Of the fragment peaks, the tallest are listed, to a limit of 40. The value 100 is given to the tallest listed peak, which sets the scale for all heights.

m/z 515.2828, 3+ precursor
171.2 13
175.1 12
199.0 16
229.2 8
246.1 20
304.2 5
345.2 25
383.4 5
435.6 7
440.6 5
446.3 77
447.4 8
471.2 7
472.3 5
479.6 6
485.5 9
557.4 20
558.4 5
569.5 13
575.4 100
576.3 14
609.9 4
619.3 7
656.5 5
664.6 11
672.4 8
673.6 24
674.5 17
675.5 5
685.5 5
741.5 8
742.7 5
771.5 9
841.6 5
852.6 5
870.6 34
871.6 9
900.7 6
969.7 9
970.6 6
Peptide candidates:
1) VVKLEN(deam)GEVETVAR, 95%
Modified residues: deamidation on N6 | Precursor error: +0.8 ppm | Explained intensity: 79% | Backbone bonds with an ion: 10 of 13 | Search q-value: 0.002 | Precursor neutral mass: 1542.827 Da | Stretches of unproven order: K3-L4, N6-G7
What each peak is:
mz,ion
171.2,a2
175.1,y1
199.0,b2
229.2,y2-NH3
246.1,y2
345.2,y3
440.6,b4
446.3,y4
447.4,y4 M+1
485.5,b9++
557.4,y5-H2O
569.5,b5
575.4,y5
576.3,y5 M+1
664.6,y12-H2O++
673.6,y12++
685.5,b13++
741.5,b7
870.6,b8
871.6,b8 M+1
969.7,b9
970.6,b9 M+1

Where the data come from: In terms of species, the sample is from Ovis aries. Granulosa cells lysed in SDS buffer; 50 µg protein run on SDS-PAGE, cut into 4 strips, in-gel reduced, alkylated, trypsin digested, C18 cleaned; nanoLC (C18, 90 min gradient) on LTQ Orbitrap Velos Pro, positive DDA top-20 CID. Experimental condition: strain: Ile-de-France; material: granulosa cells from preovulatory follicles; fraction: gel band 3. The protease used was trypsin. The measurements were made on LTQ Orbitrap Velos. Low-resolution MS/MS; allow 0.5 m/z on fragment masses.